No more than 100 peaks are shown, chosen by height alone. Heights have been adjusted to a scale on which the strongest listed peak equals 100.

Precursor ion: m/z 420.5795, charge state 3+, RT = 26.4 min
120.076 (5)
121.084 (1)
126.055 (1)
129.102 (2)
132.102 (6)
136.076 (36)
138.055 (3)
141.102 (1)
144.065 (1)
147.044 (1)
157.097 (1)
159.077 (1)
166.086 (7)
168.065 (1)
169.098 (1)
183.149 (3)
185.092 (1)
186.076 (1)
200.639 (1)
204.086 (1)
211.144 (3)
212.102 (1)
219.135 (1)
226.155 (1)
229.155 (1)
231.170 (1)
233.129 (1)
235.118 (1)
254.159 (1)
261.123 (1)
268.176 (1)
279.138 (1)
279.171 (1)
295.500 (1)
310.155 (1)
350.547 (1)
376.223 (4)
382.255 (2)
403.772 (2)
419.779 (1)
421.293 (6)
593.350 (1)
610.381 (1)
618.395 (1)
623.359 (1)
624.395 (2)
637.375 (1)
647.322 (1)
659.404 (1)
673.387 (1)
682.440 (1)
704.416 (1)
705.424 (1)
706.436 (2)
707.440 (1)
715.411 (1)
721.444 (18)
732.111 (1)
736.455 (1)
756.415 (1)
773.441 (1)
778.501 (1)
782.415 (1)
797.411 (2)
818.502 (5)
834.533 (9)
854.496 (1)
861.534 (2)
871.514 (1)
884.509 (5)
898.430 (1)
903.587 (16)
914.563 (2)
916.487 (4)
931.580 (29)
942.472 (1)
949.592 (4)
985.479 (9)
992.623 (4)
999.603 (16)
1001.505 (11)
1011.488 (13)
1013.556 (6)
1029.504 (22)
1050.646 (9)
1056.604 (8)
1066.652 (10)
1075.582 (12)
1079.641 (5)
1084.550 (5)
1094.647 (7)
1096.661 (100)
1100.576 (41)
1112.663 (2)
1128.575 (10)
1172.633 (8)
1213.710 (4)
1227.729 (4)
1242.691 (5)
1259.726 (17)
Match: YPKRPNKPLF (almost certain, 99%)
Modifications: none; Calculated monoisotopic mass: 1258.7186 Da; Precursor mass error: -1.6 ppm; Share of listed intensity explained: 43%; Cleavages seen: 8 of 9; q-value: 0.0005; Protein match: NAD(P)H-hydrate epimerase (NAXE, Q8NCW5); Residues: 142-151; Species: Homo sapiens; Order not shown by the fragments: P5-N6
Identified fragments: 166.086 (y1), 279.171 (y2), 376.223 (y3), 715.411 (y6), 871.514 (y7), 999.603 (y8), 1096.661 (y9), 261.123 (b2), 756.415 (b6), 884.509 (b7), 1094.647 (b9), 1079.641 (y9-NH3), 233.129 (a2), 1066.652 (a9), 1259.726 (prec), 382.255 (PKR internal), 593.350 (PKRPN internal), 721.444 (PKRPNK internal), 136.076 (imm(Y))

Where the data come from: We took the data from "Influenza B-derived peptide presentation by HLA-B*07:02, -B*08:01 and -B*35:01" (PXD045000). Sampled organism(s): Homo sapiens. The sample: strain: C1R.B*07:02; material: B-lymphoblastoid cells; genotype: transfected with HLA-B*07:02; treatment: uninfected; extract: HLA class I peptides immunopurified with W6/32 antibody; fraction: pool 7. These peptides were analyzed without prior protease digestion. The measurements were made on Q Exactive.